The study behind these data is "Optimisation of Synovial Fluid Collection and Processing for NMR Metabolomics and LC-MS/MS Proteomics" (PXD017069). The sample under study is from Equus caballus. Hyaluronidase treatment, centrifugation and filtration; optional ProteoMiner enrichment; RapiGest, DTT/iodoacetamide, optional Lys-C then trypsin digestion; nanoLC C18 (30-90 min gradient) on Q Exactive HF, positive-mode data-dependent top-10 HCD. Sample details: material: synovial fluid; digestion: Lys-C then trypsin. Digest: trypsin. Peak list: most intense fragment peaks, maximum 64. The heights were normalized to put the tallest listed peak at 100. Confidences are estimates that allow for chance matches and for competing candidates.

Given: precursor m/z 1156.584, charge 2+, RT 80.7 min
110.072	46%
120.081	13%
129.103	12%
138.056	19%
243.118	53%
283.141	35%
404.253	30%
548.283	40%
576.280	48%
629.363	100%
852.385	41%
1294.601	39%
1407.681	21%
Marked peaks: [(110.072, "H immonium"), (120.081, "F immonium"), (129.103, "y1-H2O"), (283.141, "int PQG"), (404.253, "y4"), (548.283, "a5"), (576.280, "b5"), (629.363, "y6"), (852.385, "b7"), (1294.601, "b11"), (1407.681, "b12")]
Likeliest peptide: (-17.03)-QLVDHFEIDVDIFEPQGISK, 0.90
Elemental formula: C106H158N24O34 | Calculated mass: 2311.1372 Da | Matched intensity: 86% | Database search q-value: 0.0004 | Taxon: Equus caballus | Neutral mass: 2311.153 Da | Order not fixed by the main ion series: Q1-H5, F6-E7, I8-D11, F13-E14, P15-Q16, G17-K20